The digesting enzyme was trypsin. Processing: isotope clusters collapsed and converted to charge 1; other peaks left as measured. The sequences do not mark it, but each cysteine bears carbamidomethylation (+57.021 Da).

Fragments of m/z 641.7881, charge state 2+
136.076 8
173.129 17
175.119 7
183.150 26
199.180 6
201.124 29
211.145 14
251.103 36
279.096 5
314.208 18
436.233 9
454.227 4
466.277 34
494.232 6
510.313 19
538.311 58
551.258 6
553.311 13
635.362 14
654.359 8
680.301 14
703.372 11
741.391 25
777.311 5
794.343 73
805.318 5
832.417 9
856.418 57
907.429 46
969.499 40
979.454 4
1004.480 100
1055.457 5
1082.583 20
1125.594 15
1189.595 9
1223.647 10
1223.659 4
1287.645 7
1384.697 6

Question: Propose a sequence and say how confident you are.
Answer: DYPLNEDNFR (prob. 99%)

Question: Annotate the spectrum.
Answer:
immonium Y 136.076
y1 175.119
a2 251.103
b2 279.096
y3 436.233
internal PLNE 454.227
y8-NH3++ 494.232
y4 551.258
y5 680.301
y6-NH3 777.311
y6 794.343
y7 907.429
y8 1004.480

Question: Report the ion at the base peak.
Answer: The identity of the m/z 1004.480 peak is y8: the last 8 residues (PLNEDNFR), charge 1+.

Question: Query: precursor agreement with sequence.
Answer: Since the calculated m/z is 641.7886, the error works out to -0.7 ppm.

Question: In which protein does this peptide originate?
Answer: RNA polymerase I-specific transcription initiation factor RRN3 isoform X1 (LOC113491782, A0A7E5V905, Trichoplusia ni), residues 59 to 68.